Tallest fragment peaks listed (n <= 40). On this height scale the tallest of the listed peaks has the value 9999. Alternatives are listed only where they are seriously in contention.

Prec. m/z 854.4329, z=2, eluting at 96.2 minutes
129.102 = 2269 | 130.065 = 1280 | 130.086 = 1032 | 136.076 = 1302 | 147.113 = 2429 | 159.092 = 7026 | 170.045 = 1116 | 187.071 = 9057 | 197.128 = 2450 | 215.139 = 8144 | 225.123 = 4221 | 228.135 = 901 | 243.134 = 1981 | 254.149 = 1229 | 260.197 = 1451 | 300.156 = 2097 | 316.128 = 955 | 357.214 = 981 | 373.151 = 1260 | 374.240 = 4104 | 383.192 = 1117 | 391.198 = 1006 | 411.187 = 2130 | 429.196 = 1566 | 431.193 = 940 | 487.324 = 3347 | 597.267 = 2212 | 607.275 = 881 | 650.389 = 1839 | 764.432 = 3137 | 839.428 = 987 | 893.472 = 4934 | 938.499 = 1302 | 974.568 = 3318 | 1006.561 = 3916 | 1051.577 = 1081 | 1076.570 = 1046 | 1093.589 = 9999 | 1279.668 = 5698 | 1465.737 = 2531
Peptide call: ELGEWSLENYLNIK [0.99]
Mods: none
Chemical formula: C78H118N18O25
Monoisotopic mass: 1706.8516 Da
Intensity explained: 85%
Cleavages seen: 12 of 13
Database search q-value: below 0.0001
Species: Solanum lycopersicum
Peaks accounted for:
- y1-H2O, 129.102
- y1-NH3, 130.086
- imm Y, 136.076
- y1, 147.113
- imm W, 159.092
- int GE, 187.071
- a2, 215.139
- b2-H2O, 225.123
- int LN, 228.135
- b2, 243.134
- y2, 260.197
- b3, 300.156
- int EW, 316.128
- y3-NH3, 357.214
- int GEW, 373.151
- y3, 374.240
- int NYL, 391.198
- b4-H2O, 411.187
- b4, 429.196
- y4, 487.324
- b5-H2O, 597.267
- y5, 650.389
- y6, 764.432
- y7, 893.472
- y8, 1006.561
- y9-NH3, 1076.570
- y9, 1093.589
- y10, 1279.668
- y12, 1465.737
Likely interfering peptide: KPAEDGQLVILAAGDKDLYDQVVPAFDVLGKK, 4+, precursor 853.96. Ions: b8 839.428, b9 938.499, y9 974.568, b10 1051.577

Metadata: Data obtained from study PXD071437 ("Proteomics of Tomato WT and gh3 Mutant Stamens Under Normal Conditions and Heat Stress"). Taxonomy: Solanum lycopersicum. Sample conditions: strain: Micro-Tom; material: stamens from 10 mm floral buds. The enzyme used for digestion was trypsin. The experiment used Q Exactive as its mass spectrometer.